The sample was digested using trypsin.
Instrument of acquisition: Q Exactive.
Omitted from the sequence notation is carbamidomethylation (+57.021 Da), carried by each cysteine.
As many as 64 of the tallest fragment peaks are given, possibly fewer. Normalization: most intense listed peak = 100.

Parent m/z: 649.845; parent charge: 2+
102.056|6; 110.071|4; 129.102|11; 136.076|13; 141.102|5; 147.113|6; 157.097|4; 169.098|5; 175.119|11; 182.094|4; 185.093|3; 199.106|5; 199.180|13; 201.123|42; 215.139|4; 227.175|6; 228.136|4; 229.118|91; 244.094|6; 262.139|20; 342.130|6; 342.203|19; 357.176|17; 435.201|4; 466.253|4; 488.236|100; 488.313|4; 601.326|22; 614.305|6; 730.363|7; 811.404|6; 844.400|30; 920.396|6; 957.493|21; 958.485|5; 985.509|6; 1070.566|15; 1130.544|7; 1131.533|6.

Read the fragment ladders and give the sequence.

Since the precursor at m/z 649.845 has charge 2+, its neutral mass is 1297.675 Da.

y series, read from the C-terminus, beginning at water plus a proton (19.018):
y1 147.113: +128.095 = K
y2 262.139: +115.026 = D
y4 488.236: +226.097 = tentatively E + P, order unknown
y5 601.326: +113.090 = L/I
y6 730.363: +129.037 = E
y7 844.400: +114.037 = N
y8 957.493: +113.093 = L/I
y9 1070.566: +113.073 = L/I
Last y ion to MH+: 228.12 = tentatively D + L/I, or E + V, order unknown

Stepping through the b ions from the N-terminus, beginning from a proton (1.007):
b2 229.118: +228.111 = tentatively D + L/I, or E + V, or M + P, order unknown
b3 342.203: +113.085 = L/I

Partial sequence: [228.111]LLNEL[226.097]DK. Any L could be I.

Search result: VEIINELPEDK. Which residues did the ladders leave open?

VE accounts for the 228.111 gap (calc. 228.111).
PE accounts for the 226.097 gap (calc. 226.095).
The peptide's calculated mass is 1297.677 Da.

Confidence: confident, 99%
Peak labels: 102.056 is immonium E | 129.102 is y1-H2O | 147.113 is y1 | 199.180 is internal II-CO | 201.123 is a2 | 227.175 is internal II | 228.136 is internal IN | 229.118 is b2 | 244.094 is internal NE | 262.139 is y2 | 342.130 is internal PED | 342.203 is b3 | 357.176 is y6-NH3²⁺ | 488.236 is y4 | 601.326 is y5 | 730.363 is y6 | 844.400 is y7 | 957.493 is y8 | 1070.566 is y9